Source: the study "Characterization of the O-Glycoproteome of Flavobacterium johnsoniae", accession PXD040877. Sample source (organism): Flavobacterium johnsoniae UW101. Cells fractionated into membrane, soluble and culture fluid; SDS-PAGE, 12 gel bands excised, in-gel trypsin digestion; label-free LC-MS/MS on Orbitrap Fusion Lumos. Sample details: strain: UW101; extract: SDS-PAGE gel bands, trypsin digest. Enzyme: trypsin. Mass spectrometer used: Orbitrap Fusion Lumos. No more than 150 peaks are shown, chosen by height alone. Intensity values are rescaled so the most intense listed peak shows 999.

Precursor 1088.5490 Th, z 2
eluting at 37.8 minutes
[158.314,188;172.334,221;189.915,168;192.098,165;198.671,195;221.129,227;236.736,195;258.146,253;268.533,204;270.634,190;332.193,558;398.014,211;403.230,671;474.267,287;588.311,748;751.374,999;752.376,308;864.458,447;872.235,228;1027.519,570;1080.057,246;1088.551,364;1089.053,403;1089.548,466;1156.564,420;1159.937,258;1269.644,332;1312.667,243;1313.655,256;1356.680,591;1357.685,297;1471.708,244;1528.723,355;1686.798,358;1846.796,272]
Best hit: KITFGTGN(deam)SIEYIYNAAGQK - near certain
Chemical formula: C98H150N24O32 | Theoretical neutral mass: 2175.0848 Da | Explained intensity: 71% | Bonds covered: 13 of 19 | Order taken from the database: K1-F4, G5-T6, G18-K20
Peak labels:
y7: 751.374
y6: 588.311
y4: 403.230
y12: 1356.680
y9: 1027.519
y3: 332.193
precursor^2+ 2nd isotope: 1089.548
y8: 864.458
y10: 1156.564
precursor^2+ isotope: 1089.053
precursor^2+: 1088.551
y16: 1686.798
y14: 1528.723
y11: 1269.644
y7 isotope: 752.376
y12 isotope: 1357.685
y5: 474.267
y2-17: 258.146
y13: 1471.708